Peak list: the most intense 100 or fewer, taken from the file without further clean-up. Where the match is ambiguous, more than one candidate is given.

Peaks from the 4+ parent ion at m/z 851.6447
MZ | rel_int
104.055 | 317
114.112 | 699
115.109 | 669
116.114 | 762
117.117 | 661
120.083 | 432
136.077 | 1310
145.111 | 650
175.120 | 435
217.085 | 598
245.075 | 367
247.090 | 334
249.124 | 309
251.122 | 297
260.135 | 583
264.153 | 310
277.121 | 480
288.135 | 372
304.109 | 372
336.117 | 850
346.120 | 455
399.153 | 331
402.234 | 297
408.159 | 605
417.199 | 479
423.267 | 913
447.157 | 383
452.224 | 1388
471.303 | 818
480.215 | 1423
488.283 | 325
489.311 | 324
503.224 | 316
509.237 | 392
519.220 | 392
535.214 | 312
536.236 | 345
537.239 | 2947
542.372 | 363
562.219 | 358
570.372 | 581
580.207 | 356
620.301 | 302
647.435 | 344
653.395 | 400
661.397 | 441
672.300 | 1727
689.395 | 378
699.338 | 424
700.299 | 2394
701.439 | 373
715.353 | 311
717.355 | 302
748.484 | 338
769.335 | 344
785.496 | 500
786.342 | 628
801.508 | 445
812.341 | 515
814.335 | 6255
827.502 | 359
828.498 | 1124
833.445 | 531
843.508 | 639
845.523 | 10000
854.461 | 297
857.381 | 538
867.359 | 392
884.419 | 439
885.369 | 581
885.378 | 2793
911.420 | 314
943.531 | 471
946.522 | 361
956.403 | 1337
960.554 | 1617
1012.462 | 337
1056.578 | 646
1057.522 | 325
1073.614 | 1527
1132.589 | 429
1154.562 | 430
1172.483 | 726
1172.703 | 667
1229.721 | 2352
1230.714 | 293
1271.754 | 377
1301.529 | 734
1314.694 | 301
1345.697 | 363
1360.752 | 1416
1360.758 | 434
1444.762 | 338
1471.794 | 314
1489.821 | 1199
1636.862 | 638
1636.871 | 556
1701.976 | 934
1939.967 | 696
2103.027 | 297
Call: [+144.1021]-DGYGYNAATDEYGDMFEMGVIDPTK[+144.1021]VTR
Reliability: almost certain, 99%
Other possibilities: nothing close
Molecular formula: C143[13C]6H223N35[15N]2O50S2
Theoretical neutral mass: 3402.5628 Da
Backbone bonds with an ion: 20 of 27
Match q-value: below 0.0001
From protein: Chaperonin GroEL (groEL, B5EN19)
Protein positions: 474-501
Observed mass: 3402.550 Da
Identified fragments:
  104.055 immonium M
  114.112 reporter ion
  115.109 reporter ion
  116.114 reporter ion
  117.117 reporter ion
  120.083 immonium F
  136.077 immonium Y
  175.120 y1
  245.075 internal-DE
  260.135 b1
  288.135 internal-MGV
  336.117 internal-YGD
  346.120 internal-TDE
  408.159 internal-MFE
  423.267 y6++
  452.224 a3
  471.303 internal-PTK[+144.1021]
  480.215 b3
  519.220 b4-H2O
  537.239 b4
  570.372 internal-PTK[+144.1021]V
  647.435 y4
  700.299 b5
  748.484 y5
  814.335 b6
  827.502 y6-H2O
  828.498 y6-NH3
  845.523 y6
  857.381 a7
  867.359 b7-H2O
  885.378 b7
  943.531 y7-NH3
  956.403 b8
  960.554 y7
  1172.483 b10
  1172.703 y9
  1229.721 y10
  1230.714 y10 iso1
  1301.529 b11
  1360.758 y11
  1471.794 y12-H2O
  1489.821 y12
  1636.871 y13
  1939.967 y16
  2103.027 y17

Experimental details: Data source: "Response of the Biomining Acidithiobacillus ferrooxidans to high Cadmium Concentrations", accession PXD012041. The sample derives from Acidithiobacillus ferrooxidans ATCC 53993. Experimental condition: strain: ATCC 53993; material: cells; itraq mix: control (114), adapted to 100 mM CdSO4 (115), 60 min shock in 75 mM CdSO4 (116). The protease here was trypsin. Note that the instrument was TripleTOF 5600.